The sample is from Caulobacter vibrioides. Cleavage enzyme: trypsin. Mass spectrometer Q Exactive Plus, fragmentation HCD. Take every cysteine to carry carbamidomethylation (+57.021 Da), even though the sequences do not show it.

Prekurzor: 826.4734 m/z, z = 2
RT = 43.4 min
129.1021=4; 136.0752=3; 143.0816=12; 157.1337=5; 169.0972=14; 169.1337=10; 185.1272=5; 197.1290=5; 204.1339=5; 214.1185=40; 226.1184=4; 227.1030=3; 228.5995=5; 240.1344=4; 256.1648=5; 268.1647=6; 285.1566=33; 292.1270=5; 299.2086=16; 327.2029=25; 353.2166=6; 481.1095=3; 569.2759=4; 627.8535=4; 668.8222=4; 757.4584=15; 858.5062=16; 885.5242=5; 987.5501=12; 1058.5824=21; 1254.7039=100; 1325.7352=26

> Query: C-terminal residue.
Arginine (R)

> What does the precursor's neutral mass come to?
1650.932 Da, found by subtracting 1.00728 from the m/z and multiplying the difference by 2.

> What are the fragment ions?
757.4584: y7, 858.5062: y8, 987.5501: y9, 1058.5824: y10, 1254.7039: y12, 627.8535: y12 2+, 1325.7352: y13, 143.0816: b2, 214.1185: b3, 327.2029: b4, 299.2086: a4, 157.1337: internal-AI-CO, 169.0972: internal-AP, 169.1337: internal-PV-CO, 185.1272: internal-AI, 197.1290: internal-PV, 256.1648: internal-AAI, 268.1647: internal-APV, 353.2166: internal-AIAP

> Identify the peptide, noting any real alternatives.
AAAIAPVAETPTLTVAR (confidence 0.99)